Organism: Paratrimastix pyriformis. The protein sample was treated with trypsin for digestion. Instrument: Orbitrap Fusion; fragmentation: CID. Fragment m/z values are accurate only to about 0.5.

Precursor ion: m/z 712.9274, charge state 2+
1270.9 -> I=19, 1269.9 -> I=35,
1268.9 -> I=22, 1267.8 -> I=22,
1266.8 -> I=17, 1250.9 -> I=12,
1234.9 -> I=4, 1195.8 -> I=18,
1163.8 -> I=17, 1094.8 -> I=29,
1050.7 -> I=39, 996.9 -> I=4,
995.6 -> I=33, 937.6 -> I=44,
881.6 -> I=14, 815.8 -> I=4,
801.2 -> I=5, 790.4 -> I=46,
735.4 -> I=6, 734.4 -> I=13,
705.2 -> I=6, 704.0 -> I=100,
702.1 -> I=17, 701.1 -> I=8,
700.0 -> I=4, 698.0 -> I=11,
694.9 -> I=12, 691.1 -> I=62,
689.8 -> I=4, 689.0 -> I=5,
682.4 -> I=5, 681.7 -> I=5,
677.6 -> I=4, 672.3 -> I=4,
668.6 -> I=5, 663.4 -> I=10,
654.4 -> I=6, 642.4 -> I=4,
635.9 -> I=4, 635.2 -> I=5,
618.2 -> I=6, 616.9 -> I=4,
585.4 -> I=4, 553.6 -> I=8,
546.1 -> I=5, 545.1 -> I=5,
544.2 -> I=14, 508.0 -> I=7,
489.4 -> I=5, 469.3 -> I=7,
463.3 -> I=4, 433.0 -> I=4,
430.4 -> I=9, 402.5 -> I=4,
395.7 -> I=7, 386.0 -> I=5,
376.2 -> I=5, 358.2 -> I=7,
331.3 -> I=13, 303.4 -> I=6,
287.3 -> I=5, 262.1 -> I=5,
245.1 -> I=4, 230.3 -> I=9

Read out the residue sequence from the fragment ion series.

A precursor at m/z 712.9274 with charge 2+ means a neutral mass of 1423.840 Da.

y series read C-terminus first; origin at water plus a proton (19.018):
y2 262.1: +243.1 = possibly D + Q, or E + N, or G + W, or R + S
y 734.4: +472.3 = possibly D + K(+229.16)
y 881.6: +147.2 = F
y 995.6: +114.0 = N
y 1094.8: +99.2 = V
Last y ion to whole peptide (MH+): 330.0 = T with the terminal +229.16

We read the b series from the N-terminus, starting from a proton (1.007):
b1 331.3: +330.3 = T with the terminal +229.16
b2 430.4: +99.1 = V
b3 544.2: +113.8 = N
b4 691.1: +146.9 = F
b5 790.4: +99.3 = V
b6 937.6: +147.2 = F
b7 1050.7: +113.1 = L/I
b8 1163.8: +113.1 = L/I
b9 1250.9: +87.1 = S
Mass difference, last b ion to MH+ minus H2O: 155.9 = R

The assignment is [TMT6plex]-TVNFVFLISR, and calculation gives its mass as 1423.839 Da. The masses do not tell L from I, so that choice is not read from the ladders.

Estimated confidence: very high
Labelled peaks: 704.0 prec-H2O^2 | 691.1 b4 | 790.4 b5 | 937.6 b6 | 1050.7 b7 | 995.6 y8 | 1094.8 y9 | 1163.8 b8 | 544.2 b3 | 881.6 y7 | 331.3 b1 | 734.4 y6 | 1250.9 b9 | 663.4 a4 | 430.4 b2 | 358.2 y3-NH3 | 303.4 a1 | 735.4 y6 isotope | 262.1 y2 | 545.1 b3 isotope | 402.5 a2 | 245.1 y2-NH3